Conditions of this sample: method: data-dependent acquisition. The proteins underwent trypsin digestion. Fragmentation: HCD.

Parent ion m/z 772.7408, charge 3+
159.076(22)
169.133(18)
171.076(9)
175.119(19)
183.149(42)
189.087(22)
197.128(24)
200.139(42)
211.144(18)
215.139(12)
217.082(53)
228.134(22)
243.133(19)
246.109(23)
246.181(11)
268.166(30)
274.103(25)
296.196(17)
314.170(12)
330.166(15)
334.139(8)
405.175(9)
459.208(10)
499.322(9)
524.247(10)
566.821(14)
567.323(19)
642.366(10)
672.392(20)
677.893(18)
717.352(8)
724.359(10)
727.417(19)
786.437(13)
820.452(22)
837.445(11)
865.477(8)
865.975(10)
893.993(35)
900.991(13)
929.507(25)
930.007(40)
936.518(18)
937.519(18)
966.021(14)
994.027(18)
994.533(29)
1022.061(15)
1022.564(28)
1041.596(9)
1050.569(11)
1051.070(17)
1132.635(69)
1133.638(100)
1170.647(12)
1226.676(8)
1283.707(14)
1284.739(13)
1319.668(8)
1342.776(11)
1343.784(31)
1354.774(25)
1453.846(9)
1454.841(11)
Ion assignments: 246.181 [y2 +VK], 672.392 [y6], 1041.596 [y9 +NVR], 1170.647 [y10 +E], 642.366 [y11++ +L], 1354.774 [y12 +A], 677.893 [y12++], 1453.846 [y13 +V], 727.417 [y13++], 820.452 [y14++ +E(cam)], 893.993 [y15++ +F], 929.507 [y16++ +A], 994.027 [y17++ +E], 1050.569 [y18++ +L], 217.082 [b2 +SE], 330.166 [b3 +L], 459.208 [b4 +E], 189.087 [a2], 314.170 [int LEA], 405.175 [int AFE(cam)], 930.007 [y16++ iso1], 994.533 [y17++ iso1], 1051.070 [y18++ iso1], 1454.841 [y13 iso1]
Putative peptide: SELEAFE(cam)VALENVRPTVEVK
Match probability: 90%
Lower-ranked matches: n/a
Formula: C102H166N26O35 | Matched intensity: 36% | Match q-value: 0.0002 | Measured neutral mass: 2315.201 Da | Order not fixed by the main ion series: S1-E2, N12-R14, P15-E18, V19-K20